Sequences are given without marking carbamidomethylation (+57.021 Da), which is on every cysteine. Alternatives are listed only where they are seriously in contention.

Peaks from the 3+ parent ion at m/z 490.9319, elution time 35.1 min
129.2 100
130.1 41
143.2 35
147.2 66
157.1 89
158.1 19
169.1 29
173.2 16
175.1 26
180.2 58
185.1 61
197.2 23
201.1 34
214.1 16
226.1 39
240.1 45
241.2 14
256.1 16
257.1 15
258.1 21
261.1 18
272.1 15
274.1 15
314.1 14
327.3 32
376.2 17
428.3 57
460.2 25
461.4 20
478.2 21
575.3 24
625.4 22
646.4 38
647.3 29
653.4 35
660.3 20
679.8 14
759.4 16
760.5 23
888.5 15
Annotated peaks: 147.2 y1 +K, 460.2 y4 +ANK, 575.3 y5 +D, 646.4 y6 +A, 759.4 y7 +L, 679.8 y13(2+), 185.1 b2 +LA, 256.1 b3 +A, 327.3 b4 +A, 258.1 y2-NH3, 157.1 a2
Ranking:
1. LAAAEQQLADANKK - 99%
Chemical formula: C62H107N19O22
Theoretical neutral mass: 1469.7838 Da
Precursor mass error: -6.7 ppm
Share of listed intensity explained: 33%
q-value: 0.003
Protein: Uncharacterized protein (AB1Y20_001598, A0AB34K876)
Species: Prymnesium parvum
Precursor neutral mass: 1469.774 Da

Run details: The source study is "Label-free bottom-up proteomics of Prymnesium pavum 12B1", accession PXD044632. The biological source of the sample is Prymnesium parvum. The protease used was trypsin. Fragment spectra were generated by HCD and measured on Orbitrap Fusion. Fragment m/z values are accurate only to about 0.5.